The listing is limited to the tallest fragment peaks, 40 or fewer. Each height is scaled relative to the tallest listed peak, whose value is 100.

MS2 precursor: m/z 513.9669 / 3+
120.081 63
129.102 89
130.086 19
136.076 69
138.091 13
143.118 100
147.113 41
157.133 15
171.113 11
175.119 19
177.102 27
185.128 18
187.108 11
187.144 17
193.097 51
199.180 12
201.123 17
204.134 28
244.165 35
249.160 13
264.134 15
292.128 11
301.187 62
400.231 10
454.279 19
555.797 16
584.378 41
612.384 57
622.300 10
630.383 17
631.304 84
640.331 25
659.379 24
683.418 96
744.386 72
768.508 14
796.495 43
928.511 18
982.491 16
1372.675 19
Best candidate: RATAIVAILSE(+57.02)NPK
ID confidence: 70%
Precursor neutral mass: 1538.879 Da
Fragment assignments:
- b(7), 683.418
- y(1)-H2O, 129.102
- y(5), 631.304
- y(6), 744.386
- b(6), 612.384
- b(8), 796.495
- y(1), 147.113
- y(2), 244.165
- y(1)-NH3, 130.086
- y(8), 928.511
- a(8), 768.508
- b(4), 400.231

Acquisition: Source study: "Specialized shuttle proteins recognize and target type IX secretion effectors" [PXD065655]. Sample: Flavobacterium johnsoniae. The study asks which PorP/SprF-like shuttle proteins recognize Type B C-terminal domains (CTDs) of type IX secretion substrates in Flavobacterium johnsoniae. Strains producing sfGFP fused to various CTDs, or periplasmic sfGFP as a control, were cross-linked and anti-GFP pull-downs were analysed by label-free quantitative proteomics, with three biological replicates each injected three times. Peptides were produced with trypsin as the protease. Mass spectrometer: Q Exactive Plus. Charge deconvolution was applied to those fragments whose charge was readable.